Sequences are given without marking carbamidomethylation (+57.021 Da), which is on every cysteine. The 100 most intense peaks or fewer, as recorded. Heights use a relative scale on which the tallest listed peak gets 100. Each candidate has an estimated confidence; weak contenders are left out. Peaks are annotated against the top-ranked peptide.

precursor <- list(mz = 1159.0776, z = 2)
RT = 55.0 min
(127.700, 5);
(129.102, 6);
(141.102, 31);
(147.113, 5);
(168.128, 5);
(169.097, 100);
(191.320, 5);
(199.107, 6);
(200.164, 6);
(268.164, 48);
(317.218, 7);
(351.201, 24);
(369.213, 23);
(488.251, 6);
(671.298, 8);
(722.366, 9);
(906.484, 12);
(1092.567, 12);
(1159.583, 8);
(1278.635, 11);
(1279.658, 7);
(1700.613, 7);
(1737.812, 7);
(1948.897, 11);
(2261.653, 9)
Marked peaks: b2 169.097, b3 268.164, a2 141.102, b4-H2O 351.201, b4 369.213, y8 906.484, y9 1092.567, y17 1948.897, y10 1278.635, y6 722.366, y3 317.218, y1-H2O 129.102, int(TP) 199.107, y1 147.113
Candidate sequences:
1) PAVTPADSSNVWWALFEEAVK [90%]
Modifications: none
Monoisotopic mass: 2316.1426 Da
Bond coverage: 9 of 20
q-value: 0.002
Precursor neutral mass: 2316.141 Da
Residues the ladder does not order: P1-A2, P5-V11, A14-L15, F16-E18, A19-V20

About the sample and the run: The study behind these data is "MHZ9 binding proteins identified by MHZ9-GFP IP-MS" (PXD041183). The sample was obtained from Oryza sativa. Recorded for this sample: material: etiolated seedlings; treatment: ethylene; dose: 10 μL/L; time: 8 h ethylene, 2-day-old seedlings; extract: GFP-Trap immunoprecipitation. The digestion used trypsin. MS used: Q Exactive.